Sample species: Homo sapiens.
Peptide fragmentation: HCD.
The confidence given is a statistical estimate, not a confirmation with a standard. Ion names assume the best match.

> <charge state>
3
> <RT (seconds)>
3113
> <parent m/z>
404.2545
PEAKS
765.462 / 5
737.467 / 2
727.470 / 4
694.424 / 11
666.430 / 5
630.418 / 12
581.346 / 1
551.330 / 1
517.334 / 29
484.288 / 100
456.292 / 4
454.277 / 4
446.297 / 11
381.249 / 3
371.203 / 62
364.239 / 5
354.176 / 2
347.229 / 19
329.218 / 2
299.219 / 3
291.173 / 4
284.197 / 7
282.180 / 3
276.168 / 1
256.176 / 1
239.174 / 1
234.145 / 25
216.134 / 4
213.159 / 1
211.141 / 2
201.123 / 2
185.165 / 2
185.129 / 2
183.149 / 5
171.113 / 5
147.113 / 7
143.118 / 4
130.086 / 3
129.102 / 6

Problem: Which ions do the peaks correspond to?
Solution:
- 147.11: y1 +K
- 234.15: y2 +S
- 347.23: y3 +L
- 446.30: y4 +V
- 517.33: y5 +A
- 630.42: y6 +L
- 727.47: y7 +P
- 364.24: y7²⁺
- 256.18: b2 +RV
- 371.20: b3 +D
- 484.29: b4 +L
- 291.17: b5²⁺ +P
- 694.42: b6 +L
- 765.46: b7 +A
- 129.10: y1-H2O
- 130.09: y1-NH3
- 216.13: y2-H2O
- 329.22: y3-H2O
- 354.18: b3-NH3
- 456.29: a4
- 666.43: a6
- 737.47: a7
- 143.12: internal AV-CO
- 171.11: internal AV
- 185.13: internal LA
- 185.17: internal VL-CO
- 201.12: internal LS
- 213.16: internal VL
- 282.18: internal PLA
- 284.20: internal LAV
- 381.25: internal PLAV

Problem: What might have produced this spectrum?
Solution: RVDLPLAVLSK
Est. probability: 99%

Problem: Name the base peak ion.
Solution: m/z 484.288 corresponds to b4, i.e. the first 4 residues (RVDL), charge 1+.

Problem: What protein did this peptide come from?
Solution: dCTP pyrophosphatase 1 (DCTPP1, Q9H773), residues 111 to 121.

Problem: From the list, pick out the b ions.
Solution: b2, b3, b4, b5, b6 and b7.